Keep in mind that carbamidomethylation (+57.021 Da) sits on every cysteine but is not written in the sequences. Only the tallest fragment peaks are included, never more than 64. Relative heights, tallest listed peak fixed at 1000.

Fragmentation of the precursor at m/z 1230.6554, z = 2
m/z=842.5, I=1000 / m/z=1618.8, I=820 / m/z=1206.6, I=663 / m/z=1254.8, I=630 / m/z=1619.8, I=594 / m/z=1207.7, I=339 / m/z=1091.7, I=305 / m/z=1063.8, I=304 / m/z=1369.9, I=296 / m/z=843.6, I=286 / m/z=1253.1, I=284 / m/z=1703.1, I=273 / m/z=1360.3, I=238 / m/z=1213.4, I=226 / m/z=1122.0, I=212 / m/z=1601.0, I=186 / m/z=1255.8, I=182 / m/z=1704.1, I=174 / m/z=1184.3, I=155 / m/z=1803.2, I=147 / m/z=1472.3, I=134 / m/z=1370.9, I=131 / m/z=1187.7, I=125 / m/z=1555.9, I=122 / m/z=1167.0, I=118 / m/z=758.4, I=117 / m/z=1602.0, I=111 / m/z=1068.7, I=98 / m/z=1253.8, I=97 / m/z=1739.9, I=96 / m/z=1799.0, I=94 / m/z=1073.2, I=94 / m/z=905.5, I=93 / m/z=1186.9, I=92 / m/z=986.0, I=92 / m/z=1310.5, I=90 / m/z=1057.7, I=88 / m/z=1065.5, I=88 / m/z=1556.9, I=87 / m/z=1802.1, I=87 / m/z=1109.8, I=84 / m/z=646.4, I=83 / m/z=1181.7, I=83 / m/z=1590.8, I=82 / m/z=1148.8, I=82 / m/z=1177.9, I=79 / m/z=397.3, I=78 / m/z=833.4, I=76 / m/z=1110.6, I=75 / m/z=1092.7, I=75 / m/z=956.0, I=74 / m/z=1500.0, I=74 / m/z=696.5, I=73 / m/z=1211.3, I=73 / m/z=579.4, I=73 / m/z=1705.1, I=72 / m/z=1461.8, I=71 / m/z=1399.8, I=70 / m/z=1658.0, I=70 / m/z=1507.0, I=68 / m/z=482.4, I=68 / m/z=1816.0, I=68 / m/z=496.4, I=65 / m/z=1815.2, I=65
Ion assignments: y6 at 646.4, y8 +PV at 842.5, y10 +LI at 1068.7, y12 +GE at 1254.8, y13 +N[Deamidated] at 1369.9, y15 +GE at 1555.9, y16 +F at 1703.1, y17 +V at 1802.1, y22(2+) at 1167.0, b7 at 758.4, b8 +F at 905.5, b10 +GE at 1091.7, b11 +N[Deamidated] at 1206.6, b15 at 1618.8, b17 +PV at 1815.2, b20(2+) +TVV at 1057.7, b15-H2O at 1601.0, y8 13C at 843.6, b10 13C at 1092.7, b11 13C at 1207.7, y12 13C at 1255.8, y13 13C at 1370.9, y15 13C at 1556.9, b15-H2O 13C at 1602.0, b15 13C at 1619.8, y16 13C at 1704.1, b17 13C at 1816.0
Best hit: KIGMTQVFGEN[Deamidated]GELIPVTVVEAK 0.98
Elemental formula: C110H182N26O35S; Calculated monoisotopic mass: 2459.2982 Da; Precursor mass error: -0.8 ppm; Protein: Large ribosomal subunit protein uL3 (rplC, A6QJ92); Order taken from the database: I2-Q6, G9-E10, G12-E13, P16-V17, T18-V20, E21-K23

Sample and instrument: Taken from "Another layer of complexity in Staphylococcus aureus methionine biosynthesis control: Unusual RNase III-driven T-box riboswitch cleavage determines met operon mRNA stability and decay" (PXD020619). Sample origin: Staphylococcus aureus subsp. aureus str. Newman. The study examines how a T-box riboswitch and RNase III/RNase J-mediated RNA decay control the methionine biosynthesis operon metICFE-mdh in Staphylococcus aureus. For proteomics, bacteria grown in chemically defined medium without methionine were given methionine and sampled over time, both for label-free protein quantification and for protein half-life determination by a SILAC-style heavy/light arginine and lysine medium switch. Cleavage enzyme: trypsin. The method of fragmentation was CID. The fragment scans are low resolution (about ±0.5 m/z).